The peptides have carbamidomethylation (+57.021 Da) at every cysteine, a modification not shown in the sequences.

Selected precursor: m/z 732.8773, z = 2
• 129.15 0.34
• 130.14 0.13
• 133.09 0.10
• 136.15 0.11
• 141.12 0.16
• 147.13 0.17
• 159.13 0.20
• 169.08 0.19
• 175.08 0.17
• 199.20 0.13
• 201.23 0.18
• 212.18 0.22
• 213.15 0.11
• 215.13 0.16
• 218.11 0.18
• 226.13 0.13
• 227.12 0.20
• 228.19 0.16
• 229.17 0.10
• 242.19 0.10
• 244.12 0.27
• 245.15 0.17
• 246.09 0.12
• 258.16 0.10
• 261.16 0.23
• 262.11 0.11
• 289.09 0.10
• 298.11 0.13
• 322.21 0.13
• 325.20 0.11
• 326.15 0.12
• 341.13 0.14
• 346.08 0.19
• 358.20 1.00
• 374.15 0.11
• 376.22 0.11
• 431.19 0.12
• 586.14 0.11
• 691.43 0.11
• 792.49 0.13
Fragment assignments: 129.15 = y_1-H2O, 147.13 = y_1, 218.11 = b_2, 244.12 = y_2-NH3, 261.16 = y_2, 346.08 = b_3, 358.20 = y_3, 431.19 = a_4, 691.43 = y_6, 792.49 = y_7
Assignment: GCQLTITFSVPNK (confidence 0.99)
Modified residues: only the fixed ones
Formula: C64H105N17O20S
Monoisotopic mass: 1463.7443 Da
Bond coverage: 7 of 12
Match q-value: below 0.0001
Organism: Homo sapiens
Precursor neutral mass: 1463.740 Da
Stretches of unproven order: G1-C2, L4-I6, F8-V10

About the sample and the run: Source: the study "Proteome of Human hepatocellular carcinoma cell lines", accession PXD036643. Source species: Homo sapiens. Sample conditions: run type: fraction series; strain: HCCLM3; material: cultured cells; health: hepatocellular carcinoma; medium: DMEM with 10% fetal bovine serum; extract: whole-cell lysate tryptic peptides, high-pH reversed-phase fractionated; fraction: 1. Peptides were generated by digestion with trypsin. MS2 spectra: HCD, acquired on Q Exactive HF. MS2 resolution: low (0.5 m/z tolerance).